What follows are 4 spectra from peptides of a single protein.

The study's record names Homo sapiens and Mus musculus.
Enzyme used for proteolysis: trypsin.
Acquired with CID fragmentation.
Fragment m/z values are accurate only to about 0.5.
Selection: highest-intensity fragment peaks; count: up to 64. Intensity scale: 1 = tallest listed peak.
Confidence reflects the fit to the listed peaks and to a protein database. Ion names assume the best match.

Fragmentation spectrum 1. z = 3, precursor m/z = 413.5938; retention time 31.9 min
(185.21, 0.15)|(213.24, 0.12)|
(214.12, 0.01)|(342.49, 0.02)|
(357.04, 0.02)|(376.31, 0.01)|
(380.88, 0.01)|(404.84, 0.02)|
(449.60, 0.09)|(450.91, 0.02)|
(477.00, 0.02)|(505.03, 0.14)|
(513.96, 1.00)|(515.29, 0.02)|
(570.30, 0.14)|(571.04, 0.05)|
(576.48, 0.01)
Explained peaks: y6^2 at 449.60 | y7^2 at 513.96 | y8^2 at 570.30 | b2 at 213.24 | y7-H2O^2 at 505.03 | a2 at 185.21
Peptide call: VLEALHSIK[+229.1629]
Assignment confidence: 0.99

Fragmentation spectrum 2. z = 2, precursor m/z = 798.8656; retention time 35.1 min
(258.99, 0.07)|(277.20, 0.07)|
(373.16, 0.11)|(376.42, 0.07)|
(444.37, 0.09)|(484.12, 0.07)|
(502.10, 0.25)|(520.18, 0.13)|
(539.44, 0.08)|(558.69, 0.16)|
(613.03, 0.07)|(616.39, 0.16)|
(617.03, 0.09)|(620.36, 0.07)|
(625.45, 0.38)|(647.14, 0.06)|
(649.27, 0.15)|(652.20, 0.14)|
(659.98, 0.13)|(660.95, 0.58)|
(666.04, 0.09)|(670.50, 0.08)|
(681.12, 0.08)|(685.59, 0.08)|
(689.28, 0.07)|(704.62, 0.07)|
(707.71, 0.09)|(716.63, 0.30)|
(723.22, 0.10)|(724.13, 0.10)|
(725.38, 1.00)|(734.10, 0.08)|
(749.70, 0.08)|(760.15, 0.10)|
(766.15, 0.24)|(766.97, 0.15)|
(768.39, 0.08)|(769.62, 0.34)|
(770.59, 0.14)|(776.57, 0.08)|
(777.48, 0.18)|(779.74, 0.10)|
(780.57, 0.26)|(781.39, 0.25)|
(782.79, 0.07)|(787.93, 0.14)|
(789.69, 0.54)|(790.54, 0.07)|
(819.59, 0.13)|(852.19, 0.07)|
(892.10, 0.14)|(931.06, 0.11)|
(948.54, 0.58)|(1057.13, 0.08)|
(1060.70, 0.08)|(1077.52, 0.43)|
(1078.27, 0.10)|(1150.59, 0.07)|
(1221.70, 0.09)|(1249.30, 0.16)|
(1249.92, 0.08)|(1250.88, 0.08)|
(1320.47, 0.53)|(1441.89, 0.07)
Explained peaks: y2 at 277.20 | y5 at 520.18 | y6 at 649.27 | y8 at 892.10 | b2 at 444.37 | b5 at 819.59 | b6 at 948.54 | b7 at 1077.52 | b10 at 1320.47 | y2-H2O at 258.99 | y5-H2O at 502.10 | b7-NH3 at 1060.70 | parent-H2O^2 at 789.69
Peptide call: [+229.1629]-TLNFNEEGDAEE
Assignment confidence: 0.99

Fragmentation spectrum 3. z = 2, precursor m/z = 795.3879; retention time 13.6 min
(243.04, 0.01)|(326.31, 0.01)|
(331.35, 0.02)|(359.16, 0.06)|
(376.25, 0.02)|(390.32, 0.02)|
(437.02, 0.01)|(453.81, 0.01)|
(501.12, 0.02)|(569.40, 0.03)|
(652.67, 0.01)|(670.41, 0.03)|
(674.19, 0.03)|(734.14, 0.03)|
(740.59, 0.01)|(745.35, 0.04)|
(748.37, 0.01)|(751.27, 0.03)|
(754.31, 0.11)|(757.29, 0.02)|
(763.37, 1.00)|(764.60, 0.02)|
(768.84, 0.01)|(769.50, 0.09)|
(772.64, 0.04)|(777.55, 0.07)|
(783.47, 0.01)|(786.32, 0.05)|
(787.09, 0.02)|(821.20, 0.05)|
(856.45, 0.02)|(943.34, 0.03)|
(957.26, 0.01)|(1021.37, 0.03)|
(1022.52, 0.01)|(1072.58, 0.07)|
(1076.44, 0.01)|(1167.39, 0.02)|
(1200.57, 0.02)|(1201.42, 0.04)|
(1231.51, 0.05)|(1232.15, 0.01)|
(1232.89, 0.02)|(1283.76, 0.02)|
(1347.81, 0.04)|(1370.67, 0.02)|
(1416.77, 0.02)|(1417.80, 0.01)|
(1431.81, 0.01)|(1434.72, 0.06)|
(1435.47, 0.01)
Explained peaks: y6 at 734.14 | y7 at 821.20 | y9 at 1021.37 | y11 at 1231.51 | b1 at 359.16 | b3 at 569.40 | b4 at 670.41 | b5 at 769.50 | b6 at 856.45 | b8 at 1072.58 | b9 at 1200.57 | b10 at 1347.81 | b11 at 1434.72 | y4-NH3 at 501.12 | parent-H2O^2 at 786.32 | y9+i at 1022.52
Peptide call: [+229.1629]-EPITVSSEQM[+15.9949]SH
Assignment confidence: 0.99

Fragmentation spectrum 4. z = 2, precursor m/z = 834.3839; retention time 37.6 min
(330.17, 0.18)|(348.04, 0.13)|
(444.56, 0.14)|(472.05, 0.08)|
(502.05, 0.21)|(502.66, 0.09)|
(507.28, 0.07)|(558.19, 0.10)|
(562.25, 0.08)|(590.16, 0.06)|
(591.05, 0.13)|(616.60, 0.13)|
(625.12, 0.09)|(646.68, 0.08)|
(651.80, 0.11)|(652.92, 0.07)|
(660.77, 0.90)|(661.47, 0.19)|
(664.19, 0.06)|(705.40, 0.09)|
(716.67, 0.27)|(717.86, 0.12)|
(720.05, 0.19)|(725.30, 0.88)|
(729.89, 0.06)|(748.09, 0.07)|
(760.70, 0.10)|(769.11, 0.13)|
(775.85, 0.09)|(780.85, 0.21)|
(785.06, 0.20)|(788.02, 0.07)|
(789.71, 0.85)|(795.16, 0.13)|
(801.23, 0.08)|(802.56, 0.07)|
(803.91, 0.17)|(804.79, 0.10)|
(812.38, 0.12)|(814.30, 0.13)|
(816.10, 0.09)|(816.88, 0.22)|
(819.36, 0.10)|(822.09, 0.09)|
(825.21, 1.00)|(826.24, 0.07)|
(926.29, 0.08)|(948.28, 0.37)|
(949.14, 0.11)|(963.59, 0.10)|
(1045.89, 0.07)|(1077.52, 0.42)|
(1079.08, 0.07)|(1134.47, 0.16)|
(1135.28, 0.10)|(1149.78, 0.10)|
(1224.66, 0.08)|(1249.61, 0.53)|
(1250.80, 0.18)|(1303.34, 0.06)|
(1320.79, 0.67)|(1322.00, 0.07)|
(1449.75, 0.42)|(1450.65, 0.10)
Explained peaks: y3 at 348.04 | y6 at 591.05 | y7 at 720.05 | y11 at 1224.66 | b3 at 558.19 | b4 at 705.40 | b5 at 819.36 | b6 at 948.28 | b7 at 1077.52 | b8 at 1134.47 | b9 at 1249.61 | b10 at 1320.79 | b11 at 1449.75 | y3-H2O at 330.17 | b5-H2O at 801.23 | b5-NH3 at 802.56 | parent-H2O^2 at 825.21 | b6+i at 949.14 | b8+i at 1135.28 | b9+i at 1250.80 | b11+i at 1450.65
Peptide call: [+229.1629]-TLNFNEEGDAEEA
Assignment confidence: 0.99

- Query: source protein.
  Carbonic anhydrase 2 (Ca2, P00920, Mus musculus).

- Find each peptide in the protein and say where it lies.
  VLEALHSIK (159-167), EPITVSSEQMSH (213-224), TLNFNEEGDAEE (227-238), TLNFNEEGDAEEA (227-239).

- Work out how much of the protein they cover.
  In residues: 34 of 260, or 13%.